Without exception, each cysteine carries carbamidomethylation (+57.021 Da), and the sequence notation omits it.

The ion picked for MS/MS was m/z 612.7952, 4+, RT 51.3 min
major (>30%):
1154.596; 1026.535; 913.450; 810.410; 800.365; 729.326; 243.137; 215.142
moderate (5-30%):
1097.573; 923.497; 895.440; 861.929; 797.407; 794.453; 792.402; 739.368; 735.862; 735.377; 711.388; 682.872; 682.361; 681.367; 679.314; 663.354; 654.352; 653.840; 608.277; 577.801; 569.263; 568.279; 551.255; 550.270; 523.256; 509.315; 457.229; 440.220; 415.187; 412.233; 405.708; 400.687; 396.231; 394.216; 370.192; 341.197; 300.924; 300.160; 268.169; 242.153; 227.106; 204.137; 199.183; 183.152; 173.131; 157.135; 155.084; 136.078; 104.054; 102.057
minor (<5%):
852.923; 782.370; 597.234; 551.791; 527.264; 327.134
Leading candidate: MPELSEYEYGFHDKDVSVFR
How sure: 60%
Fragment ions:
551.791	y(9)(2+)
653.840	y(11)(2+)
608.277	p-H2O(4+)
104.054	M immonium
136.078	Y immonium

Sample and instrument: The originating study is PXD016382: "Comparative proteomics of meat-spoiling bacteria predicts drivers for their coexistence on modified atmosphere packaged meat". Conditions of this sample: material: bacterial cells; medium: meat simulation medium; time: exponential growth phase. Proteolysis was carried out with trypsin. Precursors were fragmented using HCD; instrument: Q Exactive HF-X.